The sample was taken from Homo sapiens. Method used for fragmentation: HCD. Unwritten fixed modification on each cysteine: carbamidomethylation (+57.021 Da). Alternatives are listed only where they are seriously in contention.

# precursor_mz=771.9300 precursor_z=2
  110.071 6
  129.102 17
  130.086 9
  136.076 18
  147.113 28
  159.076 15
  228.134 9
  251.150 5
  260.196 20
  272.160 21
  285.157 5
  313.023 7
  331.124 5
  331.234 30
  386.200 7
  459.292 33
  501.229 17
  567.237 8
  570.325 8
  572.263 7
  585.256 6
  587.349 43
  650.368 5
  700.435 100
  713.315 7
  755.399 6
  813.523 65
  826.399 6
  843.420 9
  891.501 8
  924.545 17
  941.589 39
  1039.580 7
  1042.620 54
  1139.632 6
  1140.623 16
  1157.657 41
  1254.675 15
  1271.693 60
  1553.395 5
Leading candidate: TGINDTQILQQALK
Probability correct: 99%
Alternative assignments: n/a
Modifications: none
Elemental formula: C66H115N19O23
Error: +2.7 ppm
Intensity explained: 90%
Neutral mass: 1541.845 Da
Ions assigned: y1 147.113; y2 260.196; y3 331.234; y4 459.292; y5 587.349; y6 700.435; y7 813.523; y8 941.589; y9 1042.620; y10 1157.657; y11 1271.693; b2 159.076; b3 272.160; b4 386.200; b5 501.229; b8 843.420; y1-H2O 129.102; y1-NH3 130.086; y5-NH3 570.325; y8-NH3 924.545; y10-H2O 1139.632; y10-NH3 1140.623; y11-NH3 1254.675; b6-NH3 585.256; b7-NH3 713.315; b8-NH3 826.399; int IN 228.134; int GIN 285.157; int NDT 331.124